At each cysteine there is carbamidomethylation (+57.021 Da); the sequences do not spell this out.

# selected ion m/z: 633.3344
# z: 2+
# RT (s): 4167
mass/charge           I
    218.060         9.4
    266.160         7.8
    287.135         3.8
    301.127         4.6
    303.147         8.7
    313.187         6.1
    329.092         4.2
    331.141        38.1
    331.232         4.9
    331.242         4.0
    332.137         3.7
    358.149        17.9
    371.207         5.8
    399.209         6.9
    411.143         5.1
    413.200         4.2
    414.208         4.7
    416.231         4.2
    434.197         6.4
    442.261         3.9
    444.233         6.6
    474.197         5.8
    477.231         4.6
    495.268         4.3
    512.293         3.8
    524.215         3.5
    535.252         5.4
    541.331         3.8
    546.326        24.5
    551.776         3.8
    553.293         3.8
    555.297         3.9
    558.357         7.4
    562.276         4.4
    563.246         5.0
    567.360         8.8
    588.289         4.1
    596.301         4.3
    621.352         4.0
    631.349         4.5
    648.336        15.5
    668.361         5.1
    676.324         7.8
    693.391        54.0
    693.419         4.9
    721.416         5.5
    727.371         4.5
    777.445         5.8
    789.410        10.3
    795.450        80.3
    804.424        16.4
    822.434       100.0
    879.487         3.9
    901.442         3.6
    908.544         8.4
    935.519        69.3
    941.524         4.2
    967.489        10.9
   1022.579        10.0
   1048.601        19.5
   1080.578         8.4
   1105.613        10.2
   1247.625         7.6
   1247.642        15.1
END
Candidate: CGLLEFSQALK, 0.99
Elemental formula: C56H92N14O17S
Error: +4.5 ppm
Intensity explained: 51%
Cleavages seen: 7 of 10
Precursor neutral mass: 1264.654 Da
Fragment assignments: b2 at 218.06, int(SQA) at 287.14, a3 at 303.15, int(QAL) at 313.19, b3 at 331.14, y3 at 331.23, a4 at 416.23, y4-NH3 at 442.26, b4 at 444.23, int(LEFS) at 477.23, y5 at 546.33, y6 at 693.39, y7-H2O at 804.42, y7 at 822.43, y8 at 935.52, y9 at 1048.60, y10 at 1105.61

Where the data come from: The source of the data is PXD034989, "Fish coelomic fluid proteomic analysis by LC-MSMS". Proteolytic enzyme: trypsin. Acquisition instrument: timsTOF Pro.